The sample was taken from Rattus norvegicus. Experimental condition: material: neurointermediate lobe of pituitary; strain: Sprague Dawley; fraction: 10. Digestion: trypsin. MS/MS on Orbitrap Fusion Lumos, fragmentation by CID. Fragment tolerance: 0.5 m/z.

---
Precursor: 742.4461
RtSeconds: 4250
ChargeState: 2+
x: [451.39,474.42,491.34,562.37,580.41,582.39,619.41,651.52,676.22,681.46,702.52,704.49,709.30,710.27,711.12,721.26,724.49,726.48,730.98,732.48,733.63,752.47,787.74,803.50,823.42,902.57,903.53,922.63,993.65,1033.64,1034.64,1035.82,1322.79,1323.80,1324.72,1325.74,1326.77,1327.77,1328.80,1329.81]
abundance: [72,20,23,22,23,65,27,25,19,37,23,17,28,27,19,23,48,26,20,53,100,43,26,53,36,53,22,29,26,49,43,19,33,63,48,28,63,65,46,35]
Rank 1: (tmtpro)-GEAGIAVMK(tmtpro) (very high, 99%)
Mods: a TMTpro tag on the N-terminus and a TMTpro tag on K9
Calculated mass: 1482.8725 Da
Error: +3.4 ppm
Share of listed intensity explained: 46%
Bond coverage: 7 of 8
Termini: one end was not made by the enzyme
Annotation: 733.63 parent-H2O++, 451.39 y1+, 582.39 y2+, 732.48 b5+, 803.50 b6+, 902.57 b7+, 1033.64 b8+, 752.47 y4+, 681.46 y3+, 922.63 y6+, 619.41 b4+, 993.65 y7+, 491.34 b2+, 562.37 b3+, 903.53 b7+ isotope, 704.49 a5+